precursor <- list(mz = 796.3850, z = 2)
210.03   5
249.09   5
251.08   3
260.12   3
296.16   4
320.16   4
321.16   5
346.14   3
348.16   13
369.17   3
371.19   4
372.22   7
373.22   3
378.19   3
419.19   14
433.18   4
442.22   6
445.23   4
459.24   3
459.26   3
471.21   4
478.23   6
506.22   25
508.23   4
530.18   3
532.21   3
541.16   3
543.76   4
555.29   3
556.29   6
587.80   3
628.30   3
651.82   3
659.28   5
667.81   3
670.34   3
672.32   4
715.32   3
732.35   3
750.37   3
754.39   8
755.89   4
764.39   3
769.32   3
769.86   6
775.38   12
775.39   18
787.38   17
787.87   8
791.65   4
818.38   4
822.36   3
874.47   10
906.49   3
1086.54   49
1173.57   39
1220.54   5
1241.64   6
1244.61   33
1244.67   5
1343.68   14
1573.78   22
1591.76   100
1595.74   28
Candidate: TM[+15.9949]VASPDVTTNSPAGK
Conf.: confident, 99%
Modifications: oxidation on M2 | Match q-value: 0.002 | Source protein: NADPH-protochlorophyllide oxidoreductase (LOC104224690, A0A1U7WK94) | Location: 64-79 | Precursor neutral mass: 1590.755 Da | Peptide ends: one end was not made by the enzyme
Assignments: 1591.76 parent, 1086.54 y11, 1173.57 y12, 1244.61 y13, 506.22 b5, 775.39 y8, 787.38 parent-18^2, 419.19 b4, 1343.68 y14, 348.16 b3, 874.47 y9, 787.87 parent-17^2, 372.22 y4, 478.23 a5, 442.22 y5-17, 1220.54 b12, 249.09 b2, 764.39 parent-64^2, 459.26 y5, 555.29 y6-18

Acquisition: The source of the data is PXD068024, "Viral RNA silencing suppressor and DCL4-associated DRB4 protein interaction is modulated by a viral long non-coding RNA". The sample was prepared from Nicotiana benthamiana. Experimental condition: material: leaf; treatment: TurboID-EYFP-p14 (bait); extract: streptavidin enrichment of biotinylated proteins; dose: 200 µM biotin; time: 40 h post-infiltration plus 6 h biotin; method: timsTOF Pro 2, DDA. Proteolysis was carried out with trypsin.